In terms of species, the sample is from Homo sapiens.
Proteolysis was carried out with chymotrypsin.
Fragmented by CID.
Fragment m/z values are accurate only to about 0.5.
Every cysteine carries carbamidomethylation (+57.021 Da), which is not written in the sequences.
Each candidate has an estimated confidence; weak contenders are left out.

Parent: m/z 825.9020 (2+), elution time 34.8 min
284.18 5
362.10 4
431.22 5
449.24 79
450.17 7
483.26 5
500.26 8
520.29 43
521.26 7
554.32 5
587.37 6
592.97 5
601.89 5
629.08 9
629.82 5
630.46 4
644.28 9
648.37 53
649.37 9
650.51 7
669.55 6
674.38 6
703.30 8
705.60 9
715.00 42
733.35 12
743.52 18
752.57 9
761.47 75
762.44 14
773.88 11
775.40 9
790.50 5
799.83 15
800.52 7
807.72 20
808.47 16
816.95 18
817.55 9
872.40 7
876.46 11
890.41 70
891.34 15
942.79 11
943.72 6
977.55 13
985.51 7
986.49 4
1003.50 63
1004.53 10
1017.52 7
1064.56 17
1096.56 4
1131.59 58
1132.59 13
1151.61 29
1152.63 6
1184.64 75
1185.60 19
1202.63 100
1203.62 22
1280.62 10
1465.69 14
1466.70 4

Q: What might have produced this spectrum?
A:
1. GKGQESSTDIKAPEGF: high

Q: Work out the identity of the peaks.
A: 431.22 y4-H2O+; 449.24 y4+; 450.17 y4+ iso1; 483.26 b5-NH3+; 500.26 b5+; 520.29 y5+; 521.26 y5+ iso1; 587.37 b6+; 601.89 b12++; 630.46 y6-H2O+; 648.37 y6+; 649.37 y6+ iso1; 674.38 b7+; 715.00 b14++; 733.35 y14++; 743.52 b15++ or y7-H2O+; 761.47 y7+; 762.44 y7+ iso1; 775.40 b8+; 816.95 parent-H2O++; 872.40 b9-H2O+; 876.46 y8+; 890.41 b9+; 891.34 b9+ iso1; 977.55 y9+; 985.51 b10-H2O+; 1003.50 b10+; 1004.53 b10+ iso1; 1064.56 y10+; 1131.59 b11+; 1132.59 b11+ iso1; 1151.61 y11+; 1152.63 y11+ iso1; 1184.64 b12-H2O+; 1202.63 b12+; 1203.62 b12+ iso1; 1280.62 y12+; 1465.69 y14+; 1466.70 y14+ iso1